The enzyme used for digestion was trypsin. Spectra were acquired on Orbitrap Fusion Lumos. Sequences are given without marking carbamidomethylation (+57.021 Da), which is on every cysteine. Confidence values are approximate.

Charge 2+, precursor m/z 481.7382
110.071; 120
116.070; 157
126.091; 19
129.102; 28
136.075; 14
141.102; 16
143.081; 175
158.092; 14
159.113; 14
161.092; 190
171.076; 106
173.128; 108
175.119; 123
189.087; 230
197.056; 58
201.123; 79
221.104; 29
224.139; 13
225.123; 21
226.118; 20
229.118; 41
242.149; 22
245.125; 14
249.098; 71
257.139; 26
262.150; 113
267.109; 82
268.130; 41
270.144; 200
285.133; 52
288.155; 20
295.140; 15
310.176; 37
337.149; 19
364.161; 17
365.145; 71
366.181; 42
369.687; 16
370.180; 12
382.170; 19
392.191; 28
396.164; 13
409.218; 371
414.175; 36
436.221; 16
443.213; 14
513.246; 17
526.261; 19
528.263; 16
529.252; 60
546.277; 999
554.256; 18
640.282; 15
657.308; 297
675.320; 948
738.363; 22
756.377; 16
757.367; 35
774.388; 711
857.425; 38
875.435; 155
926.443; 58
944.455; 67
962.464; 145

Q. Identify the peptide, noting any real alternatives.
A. {"STVEHFSR": "99%"}

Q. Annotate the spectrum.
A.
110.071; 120 [H immonium]
116.070; 157 [?]
126.091; 19 [?]
129.102; 28 [?]
136.075; 14 [?]
141.102; 16 [?]
143.081; 175 [?]
158.092; 14 [y1-NH3]
159.113; 14 [?]
161.092; 190 [a2]
171.076; 106 [b2-H2O]
173.128; 108 [internal-TV-CO]
175.119; 123 [y1]
189.087; 230 [b2]
197.056; 58 [?]
201.123; 79 [internal-TV]
221.104; 29 [?]
224.139; 13 [?]
225.123; 21 [?]
226.118; 20 [?]
229.118; 41 [internal-VE]
242.149; 22 [?]
245.125; 14 [y2-NH3]
249.098; 71 [internal-EH-H2O]
257.139; 26 [internal-HF-CO]
262.150; 113 [y2]
267.109; 82 [internal-EH]
268.130; 41 [?]
270.144; 200 [b3-H2O]
285.133; 52 [internal-HF]
288.155; 20 [b3]
295.140; 15 [?]
310.176; 37 [?]
337.149; 19 [?]
364.161; 17 [?]
365.145; 71 [?]
366.181; 42 [?]
369.687; 16 [?]
370.180; 12 [?]
382.170; 19 [?]
392.191; 28 [y3-NH3]
396.164; 13 [internal-EHF-H2O]
409.218; 371 [y3]
414.175; 36 [internal-EHF]
436.221; 16 [?]
443.213; 14 [?]
513.246; 17 [internal-VEHF]
526.261; 19 [a5]
528.263; 16 [y4-H2O]
529.252; 60 [y4-NH3]
546.277; 999 [y4]
554.256; 18 [b5]
640.282; 15 [?]
657.308; 297 [y5-H2O]
675.320; 948 [y5]
738.363; 22 [?]
756.377; 16 [y6-H2O]
757.367; 35 [y6-NH3]
774.388; 711 [y6]
857.425; 38 [y7-H2O]
875.435; 155 [y7]
926.443; 58 [?]
944.455; 67 [?]
962.464; 145 [parent]

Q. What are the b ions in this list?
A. b2, b3 and b5.

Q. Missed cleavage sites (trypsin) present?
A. No missed sites.

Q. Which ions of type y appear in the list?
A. y1, y2, y3, y4, y5, y6 and y7.

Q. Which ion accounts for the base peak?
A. The m/z 546.277 peak is y4, meaning the last 4 residues (HFSR), charge 1+.